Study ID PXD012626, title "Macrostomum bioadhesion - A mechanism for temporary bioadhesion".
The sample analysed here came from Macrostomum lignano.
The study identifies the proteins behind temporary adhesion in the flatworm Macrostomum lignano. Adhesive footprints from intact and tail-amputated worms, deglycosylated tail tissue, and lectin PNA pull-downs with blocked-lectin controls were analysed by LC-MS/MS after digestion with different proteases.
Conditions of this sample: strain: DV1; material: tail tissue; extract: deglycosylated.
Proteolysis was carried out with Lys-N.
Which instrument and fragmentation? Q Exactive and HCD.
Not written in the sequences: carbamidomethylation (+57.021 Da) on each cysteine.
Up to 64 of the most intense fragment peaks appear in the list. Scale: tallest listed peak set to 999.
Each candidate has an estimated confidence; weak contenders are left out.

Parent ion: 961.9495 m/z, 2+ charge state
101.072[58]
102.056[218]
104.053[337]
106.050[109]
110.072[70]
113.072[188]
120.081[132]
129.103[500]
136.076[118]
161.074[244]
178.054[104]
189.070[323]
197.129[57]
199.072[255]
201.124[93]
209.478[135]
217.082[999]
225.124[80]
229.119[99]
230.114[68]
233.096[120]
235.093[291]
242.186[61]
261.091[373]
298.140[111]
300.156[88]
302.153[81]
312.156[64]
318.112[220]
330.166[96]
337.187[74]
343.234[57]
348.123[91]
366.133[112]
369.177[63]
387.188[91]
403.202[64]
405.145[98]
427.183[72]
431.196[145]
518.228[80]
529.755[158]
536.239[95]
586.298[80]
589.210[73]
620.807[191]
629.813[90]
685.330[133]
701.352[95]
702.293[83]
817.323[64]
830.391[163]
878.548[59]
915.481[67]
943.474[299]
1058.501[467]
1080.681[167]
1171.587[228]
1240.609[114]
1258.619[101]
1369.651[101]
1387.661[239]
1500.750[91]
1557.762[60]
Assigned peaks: 101.072 [Imm-Q]; 102.056 [Imm-E]; 104.053 [Imm-M]; 106.050 [y1]; 161.074 [int GM-CO]; 189.070 [int GM]; 201.124 [int LS]; 217.082 [y2-H2O]; 229.119 [int ID]; 230.114 [int TQ]; 233.096 [int ME-CO]; 235.093 [y2]; 242.186 [b2]; 261.091 [int ME]; 300.156 [int ELG]; 302.153 [int LGM]; 312.156 [int LSE-H2O]; 318.112 [int GME]; 330.166 [int LSE]; 343.234 [b3]; 348.123 [y3-H2O]; 366.133 [y3]; 387.188 [int SELG]; 405.145 [y4-H2O]; 431.196 [int ELGM]; 518.228 [y5-H2O]; 529.755 [b9²⁺]; 536.239 [y5]; 586.298 [b10²⁺]; 620.807 [b11-H2O²⁺]; 629.813 [b11²⁺]; 685.330 [b12-H2O²⁺]; 701.352 [b6]; 830.391 [b7]; 915.481 [a8]; 943.474 [b8]; 1058.501 [b9]; 1171.587 [b10]; 1240.609 [b11-H2O]; 1258.619 [b11]; 1369.651 [b12-H2O]; 1387.661 [b12]; 1500.750 [b13]; 1557.762 [b14]
Possible identities:
#1 KITQDDEIDLSELGMES 0.99
Mods: none | Chemical formula: C79H131N19O34S | Calculated monoisotopic mass: 1921.8827 Da | Error: +0.9 ppm | Explained intensity: 75% | Bonds covered: 13 of 16